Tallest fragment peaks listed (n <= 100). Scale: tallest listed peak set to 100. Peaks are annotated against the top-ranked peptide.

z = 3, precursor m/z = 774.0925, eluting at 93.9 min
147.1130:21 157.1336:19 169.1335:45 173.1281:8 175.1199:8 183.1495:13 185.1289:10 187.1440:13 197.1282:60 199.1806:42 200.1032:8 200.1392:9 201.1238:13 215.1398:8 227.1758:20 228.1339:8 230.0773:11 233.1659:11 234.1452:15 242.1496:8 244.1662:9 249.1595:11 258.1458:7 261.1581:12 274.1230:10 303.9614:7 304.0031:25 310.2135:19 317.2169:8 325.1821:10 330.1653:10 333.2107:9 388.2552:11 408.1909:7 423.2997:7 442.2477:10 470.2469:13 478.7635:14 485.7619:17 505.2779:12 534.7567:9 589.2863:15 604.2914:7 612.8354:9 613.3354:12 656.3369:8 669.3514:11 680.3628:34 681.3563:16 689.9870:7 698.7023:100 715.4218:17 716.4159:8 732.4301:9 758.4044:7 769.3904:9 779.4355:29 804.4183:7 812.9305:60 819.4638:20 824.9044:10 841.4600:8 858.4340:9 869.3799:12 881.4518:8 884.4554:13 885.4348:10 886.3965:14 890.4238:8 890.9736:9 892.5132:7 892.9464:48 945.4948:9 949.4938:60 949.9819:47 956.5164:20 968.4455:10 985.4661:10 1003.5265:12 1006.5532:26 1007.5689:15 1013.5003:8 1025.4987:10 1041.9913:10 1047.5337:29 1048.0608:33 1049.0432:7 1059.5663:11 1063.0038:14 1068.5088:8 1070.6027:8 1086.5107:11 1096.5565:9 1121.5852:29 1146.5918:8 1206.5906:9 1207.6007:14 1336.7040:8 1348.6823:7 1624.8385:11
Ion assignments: 147.1130 -> y1 | 234.1452 -> y2 | 333.2107 -> y3 | 732.4301 -> y7 | 819.4638 -> y8 | 956.5164 -> y9 | 478.7635 -> y9(2+) | 1624.8385 -> y15 | 812.9305 -> y15(2+) | 892.9464 -> y16(2+) | 949.4938 -> y17(2+) | 1047.5337 -> y19(2+) | 698.7023 -> y19(3+) | 227.1758 -> b2 | 423.2997 -> b4 | 215.1398 -> y4-NH3(2+) | 470.2469 -> y9-NH3(2+) | 804.4183 -> y15-NH3(2+) | 199.1806 -> a2 | 310.2135 -> LPV internal | 330.1653 -> ESL internal
Candidate peptides:
* LLPVIC[Carbamidomethyl]PEESLIHSSAQIVSK (almost certain)
Calculated mass: 2319.2508 Da
Error: +2.1 ppm
Protein: Translation initiation factor eIF2B subunit gamma (EIF2B3, A5PJI7)
Protein's organism: Bos taurus
Neutral mass: 2319.256 Da
Residues whose order the peaks leave open: P3-V4, P7-I12, S15-I18

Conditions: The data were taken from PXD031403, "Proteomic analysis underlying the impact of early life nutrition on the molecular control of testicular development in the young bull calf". Taxon: Bos taurus. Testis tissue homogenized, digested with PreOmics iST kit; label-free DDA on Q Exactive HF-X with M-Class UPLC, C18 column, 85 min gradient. Experimental condition: material: testes parenchyma. Protease for the digest: trypsin. Note that fragmentation was by HCD.